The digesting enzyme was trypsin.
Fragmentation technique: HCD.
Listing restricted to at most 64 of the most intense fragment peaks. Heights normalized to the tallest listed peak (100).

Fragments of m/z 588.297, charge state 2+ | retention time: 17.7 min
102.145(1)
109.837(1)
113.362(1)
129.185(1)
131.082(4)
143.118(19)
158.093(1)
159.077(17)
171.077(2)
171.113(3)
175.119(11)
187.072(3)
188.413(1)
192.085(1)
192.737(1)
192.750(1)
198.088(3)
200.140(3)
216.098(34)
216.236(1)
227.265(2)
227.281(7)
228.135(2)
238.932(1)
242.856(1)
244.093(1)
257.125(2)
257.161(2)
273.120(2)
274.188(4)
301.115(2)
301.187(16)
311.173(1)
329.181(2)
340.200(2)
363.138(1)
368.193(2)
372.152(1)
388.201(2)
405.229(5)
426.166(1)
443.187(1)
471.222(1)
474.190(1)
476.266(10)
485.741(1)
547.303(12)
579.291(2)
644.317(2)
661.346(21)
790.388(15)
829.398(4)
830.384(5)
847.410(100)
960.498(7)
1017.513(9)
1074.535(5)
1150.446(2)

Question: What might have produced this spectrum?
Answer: ASGLTVDELDR
Confidence: probable, 90%
Also possible: none close

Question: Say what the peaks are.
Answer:
131.082 a2
143.118 GL-CO internal
158.093 y1-NH3
159.077 b2
171.113 GL internal
175.119 y1
198.088 b3-H2O
216.098 b3
273.120 y2-NH3
301.187 a4
311.173 b4-H2O
329.181 b4
579.291 p-H2O++
644.317 b7
829.398 y7-H2O
830.384 y7-NH3
847.410 y7
960.498 y8
1017.513 y9